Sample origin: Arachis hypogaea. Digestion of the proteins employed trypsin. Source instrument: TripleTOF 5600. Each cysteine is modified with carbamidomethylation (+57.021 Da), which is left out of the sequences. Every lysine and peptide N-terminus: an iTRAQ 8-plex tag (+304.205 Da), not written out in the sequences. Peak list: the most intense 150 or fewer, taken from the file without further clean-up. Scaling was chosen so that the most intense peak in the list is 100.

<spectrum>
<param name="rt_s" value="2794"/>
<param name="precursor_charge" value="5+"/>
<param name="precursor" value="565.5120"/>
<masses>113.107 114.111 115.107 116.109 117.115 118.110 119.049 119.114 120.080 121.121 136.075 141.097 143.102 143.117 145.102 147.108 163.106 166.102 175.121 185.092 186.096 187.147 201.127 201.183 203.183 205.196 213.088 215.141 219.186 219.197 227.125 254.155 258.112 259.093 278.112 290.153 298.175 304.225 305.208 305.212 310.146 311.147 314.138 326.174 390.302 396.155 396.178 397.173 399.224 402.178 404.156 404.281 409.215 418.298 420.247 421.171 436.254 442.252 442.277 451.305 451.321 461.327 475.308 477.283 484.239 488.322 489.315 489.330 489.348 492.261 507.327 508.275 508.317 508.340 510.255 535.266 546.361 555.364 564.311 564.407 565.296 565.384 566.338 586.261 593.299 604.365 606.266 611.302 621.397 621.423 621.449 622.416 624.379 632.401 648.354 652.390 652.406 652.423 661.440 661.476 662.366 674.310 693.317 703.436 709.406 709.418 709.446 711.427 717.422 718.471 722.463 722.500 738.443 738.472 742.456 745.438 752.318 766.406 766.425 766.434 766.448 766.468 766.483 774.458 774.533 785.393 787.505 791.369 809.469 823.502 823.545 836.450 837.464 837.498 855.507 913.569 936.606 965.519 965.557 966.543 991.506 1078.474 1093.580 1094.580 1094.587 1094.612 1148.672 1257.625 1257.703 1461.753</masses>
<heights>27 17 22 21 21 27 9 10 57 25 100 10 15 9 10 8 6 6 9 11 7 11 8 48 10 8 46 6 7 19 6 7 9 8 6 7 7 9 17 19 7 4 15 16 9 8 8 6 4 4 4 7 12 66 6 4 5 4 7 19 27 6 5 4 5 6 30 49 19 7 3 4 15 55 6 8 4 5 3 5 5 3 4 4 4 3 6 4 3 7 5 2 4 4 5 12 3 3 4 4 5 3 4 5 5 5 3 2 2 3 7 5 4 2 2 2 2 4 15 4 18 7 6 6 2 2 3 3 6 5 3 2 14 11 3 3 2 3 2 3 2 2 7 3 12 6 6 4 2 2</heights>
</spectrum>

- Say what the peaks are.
  451.321 (y1), 508.340 (y2), 621.423 (y3), 722.463 (y4), 823.502 (y5), 936.606 (y6), 1148.672 (y8), 418.298 (b1), 489.330 (b2), 652.390 (b3), 709.418 (b4), 766.434 (b5), 837.464 (b6), 965.519 (b7), 1094.587 (b8), 1257.625 (b9), 390.302 (a1), 461.327 (a2), 738.443 (a5), 278.112 (int(YGG)), 421.171 (int(QEY)), 136.075 (imm Y), 305.212 (whole tag), 113.107 (reporter), 114.111 (reporter), 115.107 (reporter), 116.109 (reporter), 117.115 (reporter), 118.110 (reporter), 119.114 (reporter), 121.121 (reporter)

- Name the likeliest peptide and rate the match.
  LAYGGAQEYFGITPDLTTLGK (confident)

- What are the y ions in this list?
  y1, y2, y3, y4, y5, y6 and y8.

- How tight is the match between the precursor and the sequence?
  Calculated m/z: 565.5136; error: -2.8 ppm.

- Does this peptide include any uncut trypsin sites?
  It has none.